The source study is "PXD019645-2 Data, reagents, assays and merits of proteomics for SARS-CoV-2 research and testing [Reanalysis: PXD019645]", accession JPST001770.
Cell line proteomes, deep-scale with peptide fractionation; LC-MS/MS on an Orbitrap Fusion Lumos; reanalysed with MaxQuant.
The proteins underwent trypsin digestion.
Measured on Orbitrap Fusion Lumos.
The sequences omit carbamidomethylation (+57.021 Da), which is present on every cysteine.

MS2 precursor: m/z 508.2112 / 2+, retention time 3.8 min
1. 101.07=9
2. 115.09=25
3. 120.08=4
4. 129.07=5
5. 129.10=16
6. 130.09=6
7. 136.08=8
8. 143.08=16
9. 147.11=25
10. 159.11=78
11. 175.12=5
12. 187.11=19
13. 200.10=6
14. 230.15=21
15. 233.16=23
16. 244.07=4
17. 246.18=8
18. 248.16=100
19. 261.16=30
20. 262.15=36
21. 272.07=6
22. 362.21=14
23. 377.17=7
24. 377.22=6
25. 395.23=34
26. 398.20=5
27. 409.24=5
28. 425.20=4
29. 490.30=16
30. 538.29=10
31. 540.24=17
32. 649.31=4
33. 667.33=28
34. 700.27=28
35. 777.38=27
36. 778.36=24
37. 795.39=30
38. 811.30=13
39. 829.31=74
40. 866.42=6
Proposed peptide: SVECYDSR
Probability: 99%
Mods: only the fixed ones | Matched intensity: 35% | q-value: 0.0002 | Observed mass: 1014.408 Da
Annotated peaks: 175.12 = y1; 262.15 = y2; 540.24 = y4; 700.27 = y5; 829.31 = y6; 187.11 = b2; 811.30 = y6-18; 159.11 = a2; 136.08 = immonium Y